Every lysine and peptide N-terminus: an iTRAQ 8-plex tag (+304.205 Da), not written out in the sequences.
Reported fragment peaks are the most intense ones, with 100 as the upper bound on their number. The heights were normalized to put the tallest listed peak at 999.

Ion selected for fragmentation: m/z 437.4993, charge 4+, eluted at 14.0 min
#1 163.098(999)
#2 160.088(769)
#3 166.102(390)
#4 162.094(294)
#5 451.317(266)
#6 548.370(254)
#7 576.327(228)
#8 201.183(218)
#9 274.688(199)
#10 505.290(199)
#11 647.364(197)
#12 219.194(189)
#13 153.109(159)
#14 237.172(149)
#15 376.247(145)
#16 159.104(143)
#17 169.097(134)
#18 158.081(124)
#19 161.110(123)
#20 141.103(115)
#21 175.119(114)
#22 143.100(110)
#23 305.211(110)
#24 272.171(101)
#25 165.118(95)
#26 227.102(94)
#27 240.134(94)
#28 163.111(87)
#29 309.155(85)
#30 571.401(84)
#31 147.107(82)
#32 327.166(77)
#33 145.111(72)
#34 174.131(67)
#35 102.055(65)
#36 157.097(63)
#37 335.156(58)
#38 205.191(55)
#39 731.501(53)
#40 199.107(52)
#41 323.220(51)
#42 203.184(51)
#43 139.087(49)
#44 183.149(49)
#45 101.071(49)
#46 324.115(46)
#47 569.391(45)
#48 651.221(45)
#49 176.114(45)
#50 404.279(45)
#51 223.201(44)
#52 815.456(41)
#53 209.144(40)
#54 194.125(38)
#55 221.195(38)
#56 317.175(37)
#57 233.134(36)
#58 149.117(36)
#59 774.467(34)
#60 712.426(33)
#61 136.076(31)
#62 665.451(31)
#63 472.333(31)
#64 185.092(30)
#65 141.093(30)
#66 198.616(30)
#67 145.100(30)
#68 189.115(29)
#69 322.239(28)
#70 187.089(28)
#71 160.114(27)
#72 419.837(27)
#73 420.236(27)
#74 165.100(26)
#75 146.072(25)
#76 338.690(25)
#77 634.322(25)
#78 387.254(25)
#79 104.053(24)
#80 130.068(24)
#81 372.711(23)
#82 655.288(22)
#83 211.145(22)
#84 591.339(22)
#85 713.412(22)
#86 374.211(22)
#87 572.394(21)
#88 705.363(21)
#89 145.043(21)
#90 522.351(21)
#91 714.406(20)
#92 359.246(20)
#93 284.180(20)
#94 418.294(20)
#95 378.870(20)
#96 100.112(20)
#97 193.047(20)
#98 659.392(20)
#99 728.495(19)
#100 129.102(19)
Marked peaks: 451.317 = y1 +K, 548.370 = y2 +P, 274.688 = y2++, 774.467 = y4 +PE, 376.247 = b1 +A, 505.290 = b2 +E, 576.327 = b3 +A, 647.364 = b4 +A, 815.456 = b6 +PA, 102.055 = E immonium, 305.211 = tag ion
Sequence: AEAAPAASPEPK
Reliability: 99%
Modified residues: only the fixed ones; Elemental formula: C63[13C]14H127N19[15N]2O24; Error: -5.3 ppm; Matched intensity: 20%; Bonds covered: 8 of 11; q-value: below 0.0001; Protein: Brain abundant membrane attached signal protein 1 (A0A3Q1H150); Residues: 154-165; Species: Acanthochromis polyacanthus; Observed mass: 1745.968 Da

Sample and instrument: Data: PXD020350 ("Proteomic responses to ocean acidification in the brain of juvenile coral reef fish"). Origin (species): Acanthochromis polyacanthus. Recorded for this sample: material: whole brain; time: juvenile, 5 weeks old; extract: protein, tryptic peptides, SCX fractionated; mixed channels: control and elevated CO2 (short-term, long-term, inter-generational) for sensitive and tolerant parental phenotypes. The protease used was trypsin. Spectra were acquired on Q Exactive HF.